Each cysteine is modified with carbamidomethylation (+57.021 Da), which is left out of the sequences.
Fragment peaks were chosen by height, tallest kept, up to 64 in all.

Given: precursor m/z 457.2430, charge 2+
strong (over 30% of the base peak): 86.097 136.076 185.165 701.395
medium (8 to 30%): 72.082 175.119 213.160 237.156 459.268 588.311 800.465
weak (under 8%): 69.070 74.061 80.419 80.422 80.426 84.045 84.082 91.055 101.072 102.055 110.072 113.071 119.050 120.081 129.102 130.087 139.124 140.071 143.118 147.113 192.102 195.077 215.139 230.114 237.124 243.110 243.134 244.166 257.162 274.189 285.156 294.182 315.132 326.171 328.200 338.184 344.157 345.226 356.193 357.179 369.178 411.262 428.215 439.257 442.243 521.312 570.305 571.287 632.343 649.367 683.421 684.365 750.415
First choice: YTQNIFK (99%)
Modified residues: none; Chemical formula: C43H64N10O12; Matched intensity: 33%; Bond coverage: 5 of 6; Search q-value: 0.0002; Residues the ladder does not order: N4-I5
Matched peaks: y1 (147.113) | y2 (294.182) | y4 (521.312) | y5 (649.367) | y6 (750.415) | y1-H2O (129.102) | y1-NH3 (130.087) | y5-NH3 (632.343) | a2 (237.124) | internal-TQN (344.157) | internal-QNI (356.193) | Imm-T (74.061) | Imm-Q-NH3 (84.045) | Imm-K-NH3 (84.082) | Imm-L/I (86.097) | Imm-Q (101.072) | Imm-F (120.081) | Imm-Y (136.076)
Likely interfering peptide: IVLENAVR, charge 2, m/z 457.28; its peaks: y1 (175.119) | b2 (213.160) | y2 (274.189) | y3 (345.226) | y4 (459.268) | y5 (588.311) | y6 (701.395) | y7 (800.465)

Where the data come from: Sample conditions: organism: Treponema phagedenis; material: cell pellet. Digestion protease: trypsin. The spectra were recorded on Q Exactive.